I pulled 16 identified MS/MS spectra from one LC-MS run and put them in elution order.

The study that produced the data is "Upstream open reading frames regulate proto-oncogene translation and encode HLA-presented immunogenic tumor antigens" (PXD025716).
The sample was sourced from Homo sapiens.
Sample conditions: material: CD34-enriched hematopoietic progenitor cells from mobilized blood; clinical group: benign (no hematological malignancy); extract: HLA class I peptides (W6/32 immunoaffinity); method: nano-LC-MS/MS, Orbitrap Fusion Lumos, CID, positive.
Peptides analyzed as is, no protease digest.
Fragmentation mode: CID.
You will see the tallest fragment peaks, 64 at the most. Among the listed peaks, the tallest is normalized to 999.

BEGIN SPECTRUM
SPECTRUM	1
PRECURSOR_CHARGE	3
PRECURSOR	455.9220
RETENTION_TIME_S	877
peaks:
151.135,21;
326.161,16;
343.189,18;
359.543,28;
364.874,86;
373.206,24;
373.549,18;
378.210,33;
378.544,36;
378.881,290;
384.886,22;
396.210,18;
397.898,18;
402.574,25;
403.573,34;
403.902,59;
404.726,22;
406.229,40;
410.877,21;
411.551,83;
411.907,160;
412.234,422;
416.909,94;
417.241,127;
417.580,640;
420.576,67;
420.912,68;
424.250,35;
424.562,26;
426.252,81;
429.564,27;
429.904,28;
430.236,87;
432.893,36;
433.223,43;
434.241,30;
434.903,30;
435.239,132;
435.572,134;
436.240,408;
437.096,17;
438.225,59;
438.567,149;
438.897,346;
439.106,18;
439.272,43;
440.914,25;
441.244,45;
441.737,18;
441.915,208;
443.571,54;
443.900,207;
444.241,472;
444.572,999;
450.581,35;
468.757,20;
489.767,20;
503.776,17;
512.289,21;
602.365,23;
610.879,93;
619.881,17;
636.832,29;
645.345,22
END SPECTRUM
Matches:
#1 WRRWHRRVN (confidence 0.90)
Chemical formula: C61H92N26O11; Precursor error: +0.2 ppm; Protein's organism: Homo sapiens; Residues the ladder does not order: W1-R2, W4-R6, R7-N9
Ion assignments:
- y(6)^2+, 434.24
- y(7)^2+, 512.29
- b(2), 343.19
- b(6)^2+, 489.77
- y(7)-NH3^2+, 503.78
- b(2)-NH3, 326.16

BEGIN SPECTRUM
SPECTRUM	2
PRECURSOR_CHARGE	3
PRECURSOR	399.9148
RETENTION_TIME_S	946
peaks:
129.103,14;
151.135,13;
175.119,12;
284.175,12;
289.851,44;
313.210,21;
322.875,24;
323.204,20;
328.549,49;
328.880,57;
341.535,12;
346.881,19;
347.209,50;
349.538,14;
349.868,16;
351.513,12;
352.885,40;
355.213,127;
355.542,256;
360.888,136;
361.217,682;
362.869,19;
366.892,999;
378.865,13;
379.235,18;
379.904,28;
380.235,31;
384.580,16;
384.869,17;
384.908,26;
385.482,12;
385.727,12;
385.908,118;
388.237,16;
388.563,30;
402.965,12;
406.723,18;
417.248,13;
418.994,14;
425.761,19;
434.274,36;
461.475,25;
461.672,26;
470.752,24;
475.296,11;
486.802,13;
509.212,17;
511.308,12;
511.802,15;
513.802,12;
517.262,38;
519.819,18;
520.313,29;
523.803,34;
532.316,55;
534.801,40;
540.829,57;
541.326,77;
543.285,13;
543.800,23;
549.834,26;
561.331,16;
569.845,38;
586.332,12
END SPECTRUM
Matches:
#1 RRRRIEVNV (confidence 0.90)
Chemical formula: C49H92N22O13; Precursor error: +1.0 ppm; Protein's organism: Homo sapiens; Residues the ladder does not order: R3-E6, V7-N8
Ion assignments:
- b(2), 313.21
- b(6)^2+, 434.27
- b(8)^2+, 540.83
- b(6)-NH3^2+, 425.76
- b(7)-NH3^2+, 475.30
- b(8)-NH3^2+, 532.32

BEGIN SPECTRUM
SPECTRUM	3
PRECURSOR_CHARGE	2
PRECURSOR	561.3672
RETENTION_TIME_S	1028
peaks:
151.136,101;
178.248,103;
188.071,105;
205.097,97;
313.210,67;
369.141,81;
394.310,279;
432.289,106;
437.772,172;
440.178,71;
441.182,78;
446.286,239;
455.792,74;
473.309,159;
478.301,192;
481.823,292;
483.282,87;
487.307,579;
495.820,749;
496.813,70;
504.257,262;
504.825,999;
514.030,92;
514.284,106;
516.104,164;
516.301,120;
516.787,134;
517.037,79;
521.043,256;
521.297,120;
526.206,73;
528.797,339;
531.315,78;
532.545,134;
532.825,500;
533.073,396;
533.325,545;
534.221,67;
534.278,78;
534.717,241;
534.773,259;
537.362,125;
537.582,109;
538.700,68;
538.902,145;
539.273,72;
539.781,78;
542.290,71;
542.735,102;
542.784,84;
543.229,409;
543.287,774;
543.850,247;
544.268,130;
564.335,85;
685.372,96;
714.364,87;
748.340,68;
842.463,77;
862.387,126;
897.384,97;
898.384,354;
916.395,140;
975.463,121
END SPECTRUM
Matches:
#1 RRLKHSLVL (confidence 0.90)
Chemical formula: C50H92N18O11; Precursor error: +0.5 ppm; Protein's organism: Homo sapiens; Residues the ladder does not order: L3-L7
Ion assignments:
- b(2), 313.21
- b(7)^2+, 446.29
- b(8)^2+, 495.82
- b(4)-NH3, 537.36
- b(7)-NH3^2+, 437.77
- b(8)-NH3^2+, 487.31

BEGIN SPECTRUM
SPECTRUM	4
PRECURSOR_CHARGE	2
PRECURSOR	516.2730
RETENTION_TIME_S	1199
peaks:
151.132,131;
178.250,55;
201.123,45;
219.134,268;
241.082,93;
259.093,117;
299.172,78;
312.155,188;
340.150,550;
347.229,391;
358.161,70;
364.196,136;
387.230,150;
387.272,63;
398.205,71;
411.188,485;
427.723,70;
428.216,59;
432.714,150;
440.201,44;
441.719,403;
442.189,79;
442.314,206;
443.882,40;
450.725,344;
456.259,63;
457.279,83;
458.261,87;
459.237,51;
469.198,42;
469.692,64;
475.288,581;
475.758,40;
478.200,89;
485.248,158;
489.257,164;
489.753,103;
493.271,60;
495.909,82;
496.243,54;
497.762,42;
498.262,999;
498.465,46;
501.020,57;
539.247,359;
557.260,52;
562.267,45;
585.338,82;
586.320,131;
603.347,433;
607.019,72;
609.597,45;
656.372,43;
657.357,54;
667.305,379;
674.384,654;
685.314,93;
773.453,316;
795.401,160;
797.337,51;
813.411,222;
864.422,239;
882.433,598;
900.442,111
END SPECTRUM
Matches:
#1 EEVAQQKSL (confidence 0.99)
Chemical formula: C43H74N12O17; Precursor error: +1.9 ppm; Protein's organism: Homo sapiens; Residues the ladder does not order: none
Ion assignments:
- y(2), 219.13
- y(3), 347.23
- y(4), 475.29
- y(5), 603.35
- y(6), 674.38
- y(7), 773.45
- y(7)^2+, 387.23
- b(2), 259.09
- b(3), 358.16
- b(5), 557.26
- b(6), 685.31
- b(7), 813.41
- b(8), 900.44
- b(8)^2+, 450.73
- y(2)-H2O, 201.12
- y(4)-H2O, 457.28
- y(4)-NH3, 458.26
- y(5)-H2O, 585.34
- y(5)-NH3, 586.32
- y(6)-H2O, 656.37
- y(6)-NH3, 657.36
- b(2)-H2O, 241.08
- b(3)-H2O, 340.15
- b(4)-H2O, 411.19
- b(5)-H2O, 539.25
- b(6)-H2O, 667.31
- b(7)-H2O, 795.40
- b(7)-H2O^2+, 398.21
- b(8)-H2O, 882.43
- b(8)-H2O^2+, 441.72
- int. VAQ, 299.17
- int. EVAQ, 428.22
- int. AQQK, 456.26

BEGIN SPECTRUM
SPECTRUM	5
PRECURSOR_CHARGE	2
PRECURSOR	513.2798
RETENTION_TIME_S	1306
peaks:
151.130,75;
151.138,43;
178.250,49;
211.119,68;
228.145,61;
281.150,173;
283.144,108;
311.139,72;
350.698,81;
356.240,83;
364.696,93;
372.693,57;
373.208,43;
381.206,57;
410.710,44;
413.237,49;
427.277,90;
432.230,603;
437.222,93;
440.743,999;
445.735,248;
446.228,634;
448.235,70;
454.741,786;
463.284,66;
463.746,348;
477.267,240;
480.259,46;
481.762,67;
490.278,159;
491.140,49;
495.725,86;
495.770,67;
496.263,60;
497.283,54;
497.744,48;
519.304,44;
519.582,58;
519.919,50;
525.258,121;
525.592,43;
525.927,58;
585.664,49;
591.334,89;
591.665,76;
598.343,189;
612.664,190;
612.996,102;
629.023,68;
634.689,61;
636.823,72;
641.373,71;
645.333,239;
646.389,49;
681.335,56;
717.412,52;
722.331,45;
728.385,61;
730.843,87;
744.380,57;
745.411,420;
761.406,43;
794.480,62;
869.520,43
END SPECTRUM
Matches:
#1 ARKAGNFYV (confidence 0.99)
Chemical formula: C47H72N14O12; Precursor error: -0.4 ppm; Protein's organism: Homo sapiens; Residues the ladder does not order: A1-R2, G5-N6
Ion assignments:
- y(2), 281.15
- b(2), 228.15
- b(3), 356.24
- b(4), 427.28
- b(6), 598.34
- b(7), 745.41
- b(7)^2+, 373.21
- b(8)^2+, 454.74
- b(2)-NH3, 211.12
- b(7)-NH3, 728.39
- b(7)-NH3^2+, 364.70
- b(8)-H2O^2+, 445.74
- b(8)-NH3^2+, 446.23
- a(7), 717.41

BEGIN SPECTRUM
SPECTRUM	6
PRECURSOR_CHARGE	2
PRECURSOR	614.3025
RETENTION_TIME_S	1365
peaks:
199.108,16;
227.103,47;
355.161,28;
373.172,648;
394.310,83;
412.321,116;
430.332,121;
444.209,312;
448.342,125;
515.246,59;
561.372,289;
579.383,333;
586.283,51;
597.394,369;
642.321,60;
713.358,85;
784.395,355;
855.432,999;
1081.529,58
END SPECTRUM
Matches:
#1 ARADEVAAAPEQ (confidence 0.90)
Chemical formula: C50H82N16O20; Precursor error: +1.1 ppm; Residues the ladder does not order: A1-V6, P10-E11
Ion assignments:
- y(3), 373.17
- y(4), 444.21
- y(5), 515.25
- y(6), 586.28
- b(6), 642.32
- b(7), 713.36
- b(8), 784.40
- b(9), 855.43
- b(11), 1081.53
- y(3)-H2O, 355.16
- int. PE-CO, 199.11
- int. PE, 227.10

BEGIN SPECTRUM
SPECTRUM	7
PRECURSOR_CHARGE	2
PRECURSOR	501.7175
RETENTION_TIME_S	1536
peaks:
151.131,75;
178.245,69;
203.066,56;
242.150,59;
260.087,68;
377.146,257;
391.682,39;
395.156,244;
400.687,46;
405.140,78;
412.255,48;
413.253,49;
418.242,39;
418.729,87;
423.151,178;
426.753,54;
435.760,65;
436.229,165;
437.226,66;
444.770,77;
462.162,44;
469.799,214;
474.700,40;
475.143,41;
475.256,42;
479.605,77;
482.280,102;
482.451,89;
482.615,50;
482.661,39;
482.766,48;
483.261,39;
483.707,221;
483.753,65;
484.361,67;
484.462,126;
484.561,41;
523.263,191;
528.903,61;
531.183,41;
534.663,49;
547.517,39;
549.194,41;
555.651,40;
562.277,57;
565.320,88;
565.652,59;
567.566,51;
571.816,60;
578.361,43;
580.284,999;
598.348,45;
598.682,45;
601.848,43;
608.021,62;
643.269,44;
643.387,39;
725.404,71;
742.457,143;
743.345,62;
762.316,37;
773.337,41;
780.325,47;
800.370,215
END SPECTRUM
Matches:
#1 SDGYGSGRGF (confidence 0.99)
Chemical formula: C42H59N13O16; Precursor error: +0.2 ppm; Protein's organism: Homo sapiens; Residues the ladder does not order: S1-D2, G7-R8, G9-F10
Ion assignments:
- y(4), 436.23
- y(5), 523.26
- y(6), 580.28
- y(7), 743.35
- y(8), 800.37
- y(8)^2+, 400.69
- b(2), 203.07
- b(3), 260.09
- b(4), 423.15
- b(8), 780.33
- y(6)-H2O, 562.28
- y(8)-H2O^2+, 391.68
- b(4)-H2O, 405.14
- b(5)-H2O, 462.16
- b(6)-H2O, 549.19
- b(8)-H2O, 762.32
- a(4), 395.16

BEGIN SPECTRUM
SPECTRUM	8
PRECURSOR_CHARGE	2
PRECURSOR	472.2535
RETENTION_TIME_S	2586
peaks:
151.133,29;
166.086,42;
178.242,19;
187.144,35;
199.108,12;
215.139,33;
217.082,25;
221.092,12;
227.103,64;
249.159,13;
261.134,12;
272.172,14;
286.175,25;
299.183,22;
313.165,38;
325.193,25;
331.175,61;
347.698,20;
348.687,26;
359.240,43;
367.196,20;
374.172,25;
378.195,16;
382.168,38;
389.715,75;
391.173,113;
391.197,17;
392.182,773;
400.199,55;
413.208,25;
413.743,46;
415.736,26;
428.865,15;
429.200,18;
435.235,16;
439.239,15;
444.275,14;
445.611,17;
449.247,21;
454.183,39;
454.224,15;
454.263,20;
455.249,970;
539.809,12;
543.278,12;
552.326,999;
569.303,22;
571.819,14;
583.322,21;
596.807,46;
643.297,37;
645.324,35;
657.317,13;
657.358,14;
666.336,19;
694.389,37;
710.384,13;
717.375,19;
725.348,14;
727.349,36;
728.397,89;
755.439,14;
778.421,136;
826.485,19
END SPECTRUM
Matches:
#1 ARAPGVPEF (confidence 0.98)
Chemical formula: C43H66N12O12; Precursor error: +0.1 ppm; Protein's organism: Homo sapiens; Residues the ladder does not order: A1-A3, P4-V6
Ion assignments:
- y(1), 166.09
- y(3), 392.18
- y(6), 645.32
- b(3), 299.18
- b(6), 552.33
- b(7)^2+, 325.19
- b(8), 778.42
- b(8)^2+, 389.72
- y(3)-H2O, 374.17
- int. PE-CO, 199.11
- int. PE, 227.10

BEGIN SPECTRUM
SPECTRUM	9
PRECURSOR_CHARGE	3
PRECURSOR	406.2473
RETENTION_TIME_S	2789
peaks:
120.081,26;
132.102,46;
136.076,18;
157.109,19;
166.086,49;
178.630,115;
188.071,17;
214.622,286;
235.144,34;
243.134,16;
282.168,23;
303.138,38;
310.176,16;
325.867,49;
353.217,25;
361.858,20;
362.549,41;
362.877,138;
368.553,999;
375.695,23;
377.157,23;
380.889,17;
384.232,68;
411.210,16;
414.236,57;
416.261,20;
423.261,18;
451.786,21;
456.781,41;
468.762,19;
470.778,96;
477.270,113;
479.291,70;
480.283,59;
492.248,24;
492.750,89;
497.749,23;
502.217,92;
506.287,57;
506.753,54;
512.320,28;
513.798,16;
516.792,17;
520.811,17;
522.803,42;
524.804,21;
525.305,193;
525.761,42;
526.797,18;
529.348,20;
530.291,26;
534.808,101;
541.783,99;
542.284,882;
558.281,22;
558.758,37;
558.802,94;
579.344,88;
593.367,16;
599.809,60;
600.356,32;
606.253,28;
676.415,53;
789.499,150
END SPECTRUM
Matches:
#1 RRDFLRLQL (confidence 0.99)
Chemical formula: C54H93N19O13; Precursor error: +0.0 ppm; Protein's organism: Homo sapiens; Residues the ladder does not order: F4-L5, R6-L7
Ion assignments:
- y(1), 132.10
- y(4), 529.35
- y(6), 789.50
- b(2)^2+, 157.11
- b(3)^2+, 214.62
- b(7)^2+, 479.29
- y(2)-NH3, 243.13
- y(4)-NH3, 512.32
- b(3)-NH3, 411.21
- b(4)-NH3, 558.28
- b(6)-NH3^2+, 414.24
- b(7)-NH3^2+, 470.78
- b(8)-NH3^2+, 534.81
- imm. F, 120.08

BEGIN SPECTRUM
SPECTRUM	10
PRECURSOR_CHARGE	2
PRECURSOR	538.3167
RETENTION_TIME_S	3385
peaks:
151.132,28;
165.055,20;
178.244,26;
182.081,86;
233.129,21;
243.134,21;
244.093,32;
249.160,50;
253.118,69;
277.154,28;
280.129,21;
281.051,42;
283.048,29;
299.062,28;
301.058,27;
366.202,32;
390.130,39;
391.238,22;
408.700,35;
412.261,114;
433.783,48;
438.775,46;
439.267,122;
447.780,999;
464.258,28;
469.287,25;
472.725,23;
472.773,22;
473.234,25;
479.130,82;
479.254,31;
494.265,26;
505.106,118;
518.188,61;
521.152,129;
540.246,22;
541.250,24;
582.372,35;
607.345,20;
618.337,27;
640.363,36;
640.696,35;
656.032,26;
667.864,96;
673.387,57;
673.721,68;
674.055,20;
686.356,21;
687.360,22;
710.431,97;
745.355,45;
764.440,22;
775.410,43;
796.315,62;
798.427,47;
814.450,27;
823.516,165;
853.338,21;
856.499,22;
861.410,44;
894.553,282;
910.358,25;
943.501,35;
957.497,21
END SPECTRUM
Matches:
#1 ARLQLQLAY (confidence 0.99)
Chemical formula: C49H82N14O13; Precursor error: +0.2 ppm; Protein's organism: Homo sapiens; Residues the ladder does not order: A1-Q4
Ion assignments:
- y(1), 182.08
- y(2), 253.12
- y(3), 366.20
- y(4), 494.27
- y(5), 607.35
- b(4), 469.29
- b(5), 582.37
- b(6), 710.43
- b(7), 823.52
- b(7)^2+, 412.26
- b(8), 894.55
- b(8)^2+, 447.78
- b(8)-H2O^2+, 438.78
- b(8)-NH3^2+, 439.27

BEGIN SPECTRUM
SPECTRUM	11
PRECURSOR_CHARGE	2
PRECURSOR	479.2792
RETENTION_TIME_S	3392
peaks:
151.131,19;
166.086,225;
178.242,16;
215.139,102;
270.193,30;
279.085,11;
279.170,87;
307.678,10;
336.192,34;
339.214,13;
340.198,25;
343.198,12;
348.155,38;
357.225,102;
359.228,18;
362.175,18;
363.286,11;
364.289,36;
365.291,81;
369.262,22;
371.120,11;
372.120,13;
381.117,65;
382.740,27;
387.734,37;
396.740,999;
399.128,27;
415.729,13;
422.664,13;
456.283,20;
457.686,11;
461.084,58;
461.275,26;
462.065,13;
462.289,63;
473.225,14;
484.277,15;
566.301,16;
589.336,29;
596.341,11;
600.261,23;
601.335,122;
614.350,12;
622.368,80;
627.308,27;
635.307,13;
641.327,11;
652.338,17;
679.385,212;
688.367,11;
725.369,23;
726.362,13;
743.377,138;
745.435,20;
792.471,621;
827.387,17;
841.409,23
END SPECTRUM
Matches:
#1 RLSPPAGLF (confidence 0.99)
Chemical formula: C45H72N12O11; Precursor error: -0.5 ppm; Protein's organism: Homo sapiens; Residues the ladder does not order: R1-L2, P4-A6
Ion assignments:
- y(1), 166.09
- y(2), 279.17
- y(3), 336.19
- y(6), 601.34
- y(7), 688.37
- b(2), 270.19
- b(3), 357.23
- b(6), 622.37
- b(7), 679.39
- b(7)^2+, 340.20
- b(8), 792.47
- b(8)^2+, 396.74
- b(3)-H2O, 339.21
- b(8)-H2O^2+, 387.73

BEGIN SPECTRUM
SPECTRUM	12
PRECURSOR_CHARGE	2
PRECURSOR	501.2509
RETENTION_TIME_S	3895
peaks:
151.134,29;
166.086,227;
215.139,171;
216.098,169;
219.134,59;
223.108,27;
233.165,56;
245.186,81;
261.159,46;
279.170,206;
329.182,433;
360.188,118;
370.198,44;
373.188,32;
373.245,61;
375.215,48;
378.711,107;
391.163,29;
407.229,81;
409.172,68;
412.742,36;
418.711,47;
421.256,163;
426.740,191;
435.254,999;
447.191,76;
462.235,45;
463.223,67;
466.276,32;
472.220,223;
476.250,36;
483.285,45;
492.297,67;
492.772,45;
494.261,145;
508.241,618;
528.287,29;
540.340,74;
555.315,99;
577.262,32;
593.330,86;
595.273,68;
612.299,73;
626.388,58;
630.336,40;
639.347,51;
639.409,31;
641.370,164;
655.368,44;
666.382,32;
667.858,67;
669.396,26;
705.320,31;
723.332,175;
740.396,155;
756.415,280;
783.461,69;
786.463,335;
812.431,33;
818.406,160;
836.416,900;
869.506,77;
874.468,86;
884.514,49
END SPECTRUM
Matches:
#1 SYGTVSQIF (confidence 0.99)
Chemical formula: C46H68N10O15; Precursor error: +0.7 ppm; Protein's organism: Homo sapiens; Residues the ladder does not order: S1-T4
Ion assignments:
- y(1), 166.09
- y(2), 279.17
- y(3), 407.23
- y(4), 494.26
- y(5), 593.33
- b(4), 409.17
- b(5), 508.24
- b(6), 595.27
- b(7), 723.33
- b(8), 836.42
- y(2)-H2O, 261.16
- y(4)-H2O, 476.25
- b(4)-H2O, 391.16
- b(6)-H2O, 577.26
- b(7)-H2O, 705.32
- b(8)-H2O, 818.41
- a(2), 223.11
- int. SQI, 329.18

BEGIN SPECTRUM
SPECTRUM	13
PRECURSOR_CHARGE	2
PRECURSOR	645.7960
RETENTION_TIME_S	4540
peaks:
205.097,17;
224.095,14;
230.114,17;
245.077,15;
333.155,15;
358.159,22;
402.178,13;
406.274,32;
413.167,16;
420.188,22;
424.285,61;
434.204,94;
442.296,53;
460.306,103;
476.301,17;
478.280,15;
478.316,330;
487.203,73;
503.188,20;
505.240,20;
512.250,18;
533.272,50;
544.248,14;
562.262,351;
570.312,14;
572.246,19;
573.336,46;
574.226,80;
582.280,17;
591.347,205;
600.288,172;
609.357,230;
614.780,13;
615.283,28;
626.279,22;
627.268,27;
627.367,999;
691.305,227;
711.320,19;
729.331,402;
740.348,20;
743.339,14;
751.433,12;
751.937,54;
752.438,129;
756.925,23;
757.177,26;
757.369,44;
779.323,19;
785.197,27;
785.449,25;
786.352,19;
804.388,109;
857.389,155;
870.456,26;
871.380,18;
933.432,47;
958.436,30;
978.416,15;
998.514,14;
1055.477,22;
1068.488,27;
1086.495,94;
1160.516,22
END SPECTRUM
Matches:
#1 DEIELEGATQW (confidence 0.99)
Chemical formula: C56H83N13O22; Precursor error: -0.1 ppm; Protein's organism: Homo sapiens; Residues the ladder does not order: D1-E2
Ion assignments:
- y(1), 205.10
- y(2), 333.16
- y(3), 434.20
- y(4), 505.24
- y(5), 562.26
- y(6), 691.31
- y(7), 804.39
- y(8), 933.43
- b(2), 245.08
- b(3), 358.16
- b(4), 487.20
- b(5), 600.29
- b(6), 729.33
- b(7), 786.35
- b(8), 857.39
- b(9), 958.44
- b(10), 1086.50
- y(5)-H2O, 544.25
- b(5)-H2O, 582.28
- b(6)-H2O, 711.32
- b(10)-H2O, 1068.49
- int. GAT, 230.11

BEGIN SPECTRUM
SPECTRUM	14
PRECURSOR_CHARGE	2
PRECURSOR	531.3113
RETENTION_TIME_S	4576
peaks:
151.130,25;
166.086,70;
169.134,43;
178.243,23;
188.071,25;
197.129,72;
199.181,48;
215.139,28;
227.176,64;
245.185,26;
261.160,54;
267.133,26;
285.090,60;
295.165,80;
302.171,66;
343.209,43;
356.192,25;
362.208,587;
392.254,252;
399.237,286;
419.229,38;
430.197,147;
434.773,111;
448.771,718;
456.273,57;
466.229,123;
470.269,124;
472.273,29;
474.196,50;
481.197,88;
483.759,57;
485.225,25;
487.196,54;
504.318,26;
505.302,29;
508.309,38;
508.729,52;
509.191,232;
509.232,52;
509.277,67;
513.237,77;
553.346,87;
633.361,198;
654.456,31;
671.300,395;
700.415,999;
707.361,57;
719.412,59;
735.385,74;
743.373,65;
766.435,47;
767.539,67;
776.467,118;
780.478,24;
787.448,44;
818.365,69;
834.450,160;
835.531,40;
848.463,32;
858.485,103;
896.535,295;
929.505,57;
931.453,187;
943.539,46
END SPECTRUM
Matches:
#1 SRVPLFPVF (confidence 0.99)
Chemical formula: C53H80N12O11; Precursor error: +1.0 ppm; Protein's organism: Homo sapiens; Residues the ladder does not order: S1-V3, P4-L5
Ion assignments:
- y(1), 166.09
- y(3), 362.21
- y(4), 509.28
- y(6), 719.41
- b(3), 343.21
- b(5), 553.35
- b(6), 700.42
- b(7)^2+, 399.24
- b(8), 896.54
- b(8)^2+, 448.77
- int. VP-CO, 169.13
- int. VP, 197.13
- int. LF, 261.16
Further peaks fit a co-eluting peptide: NLQEGEFLL, charge 2, m/z 531.78; its peaks: y(2) 245.19, b(3) 356.19, y(3) 392.25, b(6) 671.30, y(6) 707.36, b(7) 818.37, b(8) 931.45

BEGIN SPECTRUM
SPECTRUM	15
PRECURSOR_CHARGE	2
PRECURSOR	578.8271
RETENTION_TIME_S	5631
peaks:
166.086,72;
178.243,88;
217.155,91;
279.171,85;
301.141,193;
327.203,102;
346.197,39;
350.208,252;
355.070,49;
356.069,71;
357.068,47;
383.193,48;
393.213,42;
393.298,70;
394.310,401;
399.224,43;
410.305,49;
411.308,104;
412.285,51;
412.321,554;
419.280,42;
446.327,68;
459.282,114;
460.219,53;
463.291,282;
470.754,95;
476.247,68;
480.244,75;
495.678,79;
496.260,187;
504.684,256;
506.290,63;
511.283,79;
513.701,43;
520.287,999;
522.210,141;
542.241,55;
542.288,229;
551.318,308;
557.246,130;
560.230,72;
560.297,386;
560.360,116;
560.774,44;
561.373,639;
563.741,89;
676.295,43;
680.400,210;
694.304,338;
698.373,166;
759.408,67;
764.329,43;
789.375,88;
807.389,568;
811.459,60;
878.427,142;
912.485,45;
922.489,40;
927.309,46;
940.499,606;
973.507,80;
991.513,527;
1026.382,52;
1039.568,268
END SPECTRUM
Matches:
#1 ELIENVLEVV (confidence 0.90)
Chemical formula: C52H89N11O18; Precursor error: +0.8 ppm; Protein's organism: Homo sapiens; Residues the ladder does not order: E1-V6
Ion assignments:
- y(2), 217.16
- y(3), 346.20
- y(4), 459.28
- b(6), 698.37
- b(7), 811.46
- b(8), 940.50
- b(9), 1039.57
- b(8)-H2O, 922.49

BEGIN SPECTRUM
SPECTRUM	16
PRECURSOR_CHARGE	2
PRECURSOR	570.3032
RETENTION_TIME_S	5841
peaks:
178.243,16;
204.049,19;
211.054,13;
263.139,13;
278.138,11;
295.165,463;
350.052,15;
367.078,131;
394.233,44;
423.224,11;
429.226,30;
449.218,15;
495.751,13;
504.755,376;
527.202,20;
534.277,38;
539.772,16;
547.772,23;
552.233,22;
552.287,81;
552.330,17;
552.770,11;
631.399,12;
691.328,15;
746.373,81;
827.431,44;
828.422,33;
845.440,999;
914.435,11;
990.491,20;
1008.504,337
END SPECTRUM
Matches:
#1 QLFEDLVYL (confidence 0.90)
Chemical formula: C55H82N10O16; Precursor error: +0.7 ppm; Protein's organism: Homo sapiens; Residues the ladder does not order: Q1-L6
Ion assignments:
- y(2), 295.17
- y(3), 394.23
- b(6), 746.37
- b(7), 845.44
- b(8), 1008.50
- b(7)-H2O, 827.43
- b(7)-NH3, 828.42
- b(8)-H2O, 990.49
- int. VY, 263.14